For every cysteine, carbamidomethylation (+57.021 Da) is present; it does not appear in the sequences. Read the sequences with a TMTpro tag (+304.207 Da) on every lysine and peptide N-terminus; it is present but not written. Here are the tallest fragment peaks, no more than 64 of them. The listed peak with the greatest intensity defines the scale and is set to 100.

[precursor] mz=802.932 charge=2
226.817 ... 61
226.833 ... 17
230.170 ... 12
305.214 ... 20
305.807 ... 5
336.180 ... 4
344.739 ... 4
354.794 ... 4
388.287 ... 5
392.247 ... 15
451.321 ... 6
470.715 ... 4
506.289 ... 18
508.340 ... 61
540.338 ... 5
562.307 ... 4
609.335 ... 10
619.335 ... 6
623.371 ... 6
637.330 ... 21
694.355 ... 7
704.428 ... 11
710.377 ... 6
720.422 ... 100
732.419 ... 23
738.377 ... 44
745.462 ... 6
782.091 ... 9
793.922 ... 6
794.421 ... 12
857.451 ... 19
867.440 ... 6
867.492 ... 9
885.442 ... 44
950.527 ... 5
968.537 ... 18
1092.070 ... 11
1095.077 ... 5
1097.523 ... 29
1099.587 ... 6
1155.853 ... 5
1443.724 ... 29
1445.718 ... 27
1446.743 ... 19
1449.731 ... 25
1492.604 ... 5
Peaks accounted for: 451.321: y1; 508.340: y2; 623.371: y3; 720.422: y4; 867.492: y5; 968.537: y6; 1099.587: y7; 392.247: b1; 506.289: b2; 637.330: b3; 738.377: b4; 885.442: b5; 1097.523: b7; 950.527: y6-H2O; 867.440: b5-H2O; 609.335: a3; 857.451: a5; 793.922: prec-H2O(2+); 794.421: prec-NH3(2+); 305.214: cleaved tag
Candidates: {"SNMTFPDGK": "99%"}
PTMs: only the fixed ones
Molecular formula: C58[13C]14H115N13[15N]4O21S
Theoretical neutral mass: 1603.8525 Da
Organism: Bdellovibrio bacteriovorus
Observed mass: 1603.849 Da
Order not shown by the fragments: none

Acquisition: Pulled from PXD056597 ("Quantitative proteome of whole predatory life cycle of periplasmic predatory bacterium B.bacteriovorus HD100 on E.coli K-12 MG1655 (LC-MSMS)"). The biological material was derived from Bdellovibrio bacteriovorus HD100. Sample conditions: strain: HD100 and K-12 MG1655; material: cell pellet; genotype: wild type; medium: Ca/HEPES buffer. The proteins were cleaved with trypsin. Mass spectrometer: Orbitrap Fusion Lumos.